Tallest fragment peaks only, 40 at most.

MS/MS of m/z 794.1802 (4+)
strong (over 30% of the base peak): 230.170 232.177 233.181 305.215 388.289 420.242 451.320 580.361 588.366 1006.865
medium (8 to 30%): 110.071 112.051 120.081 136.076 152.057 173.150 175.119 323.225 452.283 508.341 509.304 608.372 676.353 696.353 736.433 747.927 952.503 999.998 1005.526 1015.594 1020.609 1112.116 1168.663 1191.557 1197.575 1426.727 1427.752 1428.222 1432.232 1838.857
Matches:
- [TMTpro]-FGVQSERQDSAAVGFDYK[TMTpro]EK[TMTpro] - 99%
Modified residues: a TMTpro tag on the N-terminus, a TMTpro tag on K18 and a TMTpro tag on K20 | Molecular formula: C123[13C]21H224N30[15N]6O43 | Intensity explained: 39% | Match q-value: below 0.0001 | Protein: Src substrate cortactin (CTTN, Q14247) | Protein positions: 273-292 | Protein's organism: Homo sapiens | Precursor neutral mass: 3172.692 Da
Peaks accounted for:
451.320,y1+
580.361,y2+
588.366,y4++
747.927,y7++
452.283,b1+
509.304,b2+
608.372,b3+
736.433,b4+
952.503,b6+
676.353,b9++
999.998,b16++
120.081,Imm-F
136.076,Imm-Y
305.215,whole tag

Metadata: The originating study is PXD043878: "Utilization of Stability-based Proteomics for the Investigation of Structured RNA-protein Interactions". In terms of species, the sample is from Homo sapiens. Recorded for this sample: strain: LNCaP; material: nuclear lysate. Proteolysis: trypsin. The spectra come from Orbitrap Exploris 480, and fragmentation was by HCD.